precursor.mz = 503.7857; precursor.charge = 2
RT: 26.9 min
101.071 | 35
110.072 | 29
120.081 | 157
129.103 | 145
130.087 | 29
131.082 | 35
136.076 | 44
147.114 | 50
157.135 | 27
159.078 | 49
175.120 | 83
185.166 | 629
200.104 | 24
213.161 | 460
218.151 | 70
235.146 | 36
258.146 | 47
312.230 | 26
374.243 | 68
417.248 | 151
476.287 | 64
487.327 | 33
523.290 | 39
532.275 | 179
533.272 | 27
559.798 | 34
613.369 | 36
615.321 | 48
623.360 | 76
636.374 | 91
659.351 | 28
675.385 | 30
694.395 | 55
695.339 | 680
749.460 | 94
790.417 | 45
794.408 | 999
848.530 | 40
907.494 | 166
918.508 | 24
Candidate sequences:
- VLVYDLER | 0.99
Modified residues: none
Chemical formula: C46H75N11O14
Theoretical neutral mass: 1005.5495 Da
Error: +7.3 ppm
Explained intensity: 69%
Bond coverage: 6 of 7
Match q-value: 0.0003
From protein: Aldehyde ferredoxin oxidoreductase (C3Y92_10990, A0A4P6I1Q1)
Identified fragments:
ion	m/z
y1	175.120
y3	417.248
y4	532.275
y5	695.339
y6	794.408
y7	907.494
b2	213.161
b3	312.230
a2	185.166
Imm-Y	136.076
Apparently also in the isolation window: KYLAFAAQAEKDGMIGVAK, charge 4, m/z 503.53; its peaks: y1 147.114, y2 218.151, y4 374.243, b4 476.287, y5 487.327, b5 623.360, y7 675.385, b6 694.395, y8 790.417, y9 918.508

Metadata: Sample details: material: cells; genotype: wild type; treatment: electron donor: methanol; dose: 20 mM; medium: sulfate basal medium with cobalt and vitamin B12; time: mid-exponential phase. The peptides result from digestion with trypsin. Fragment spectra were generated by HCD and measured on Orbitrap Exploris 480.